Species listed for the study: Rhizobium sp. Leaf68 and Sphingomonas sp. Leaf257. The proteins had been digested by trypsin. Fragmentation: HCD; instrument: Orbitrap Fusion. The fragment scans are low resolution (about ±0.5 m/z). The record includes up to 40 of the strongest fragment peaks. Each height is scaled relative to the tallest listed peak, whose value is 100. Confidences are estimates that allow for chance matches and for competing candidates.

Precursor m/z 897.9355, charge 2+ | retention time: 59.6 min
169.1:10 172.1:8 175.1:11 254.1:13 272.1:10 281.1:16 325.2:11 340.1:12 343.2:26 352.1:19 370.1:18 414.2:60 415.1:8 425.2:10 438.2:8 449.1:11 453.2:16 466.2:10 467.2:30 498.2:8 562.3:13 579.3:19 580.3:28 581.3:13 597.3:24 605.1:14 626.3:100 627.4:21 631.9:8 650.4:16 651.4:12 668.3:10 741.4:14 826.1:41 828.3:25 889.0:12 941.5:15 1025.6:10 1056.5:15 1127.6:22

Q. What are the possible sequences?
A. SGPGANLAADLSDPDAPAR 99%

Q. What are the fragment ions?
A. 175.1 is y1, 281.1 is b4-H2O, 325.2 is y3-H2O, 343.2 is y3, 352.1 is b5-H2O, 370.1 is b5, 414.2 is y4, 415.1 is y4 13C, 466.2 is b6-H2O, 467.2 is b6-NH3, 579.3 is b7-H2O, 580.3 is b7-NH3, 581.3 is b7-NH3 13C, 597.3 is b7, 626.3 is y6, 627.4 is y6 13C, 650.4 is b8-H2O, 668.3 is b8, 741.4 is y7, 826.1 is y17(2+), 828.3 is y8, 889.0 is parent-H2O(2+), 941.5 is y9, 1056.5 is y10, 1127.6 is y11

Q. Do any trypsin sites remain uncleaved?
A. None were missed.

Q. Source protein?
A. 3-oxoacyl-ACP reductase (SB4_12770, A0A147IQX4, Sphingomonas sanguinis), residues 36 to 54.

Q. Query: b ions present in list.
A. b5, b7 and b8.

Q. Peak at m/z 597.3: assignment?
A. Identity of m/z 597.3: b7 - the first 7 residues (SGPGANL), charge 1+.